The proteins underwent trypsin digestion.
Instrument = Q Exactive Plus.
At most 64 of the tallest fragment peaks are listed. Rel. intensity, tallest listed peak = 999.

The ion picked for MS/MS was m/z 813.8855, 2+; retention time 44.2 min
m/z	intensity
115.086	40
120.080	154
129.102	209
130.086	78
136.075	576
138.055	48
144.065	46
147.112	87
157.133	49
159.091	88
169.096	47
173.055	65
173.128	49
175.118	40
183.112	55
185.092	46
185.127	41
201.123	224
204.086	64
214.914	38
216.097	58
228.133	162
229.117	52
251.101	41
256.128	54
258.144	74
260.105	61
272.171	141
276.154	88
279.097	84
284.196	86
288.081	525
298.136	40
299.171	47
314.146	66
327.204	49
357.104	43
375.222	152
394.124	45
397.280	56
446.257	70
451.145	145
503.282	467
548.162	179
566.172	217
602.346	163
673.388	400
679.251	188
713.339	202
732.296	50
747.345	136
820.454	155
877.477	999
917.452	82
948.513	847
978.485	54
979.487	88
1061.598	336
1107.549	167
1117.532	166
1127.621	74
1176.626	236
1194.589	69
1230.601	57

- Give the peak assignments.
  120.080 Imm-F, 129.102 y_1-H2O+, 130.086 y_1-NH3+, 136.075 Imm-Y, 147.112 y_1+, 157.133 int(LA-CO), 173.055 b_2+, 185.127 int(LA), 201.123 int(DL-CO), 228.133 int(AVG), 229.117 int(DL), 251.101 int(DY-CO), 258.144 y_2-H2O+, 276.154 y_2+, 279.097 int(DY), 288.081 b_3+, 299.171 int(AVGA), 327.204 int(VGAV), 375.222 y_3+, 394.124 int(DYD), 446.257 y_4+, 451.145 b_4+, 503.282 y_5+, 548.162 b_5-H2O+, 566.172 b_5+, 602.346 y_6+, 673.388 y_7+, 679.251 b_6+, 820.454 y_8+, 877.477 y_9+, 948.513 y_10+, 1061.598 y_11+, 1176.626 y_12+

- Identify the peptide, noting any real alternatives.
  DGDYDLAGFAVGAVEK
Probability: 0.99
Probable second peptide in the scan: VIAIIAEGIPENMTR, 2+, precursor 813.95. Ions: 175.118 y_1+, 284.196 b_3+, 397.280 b_4+, 747.345 y_6+, 917.452 y_8+, 1117.532 y_10+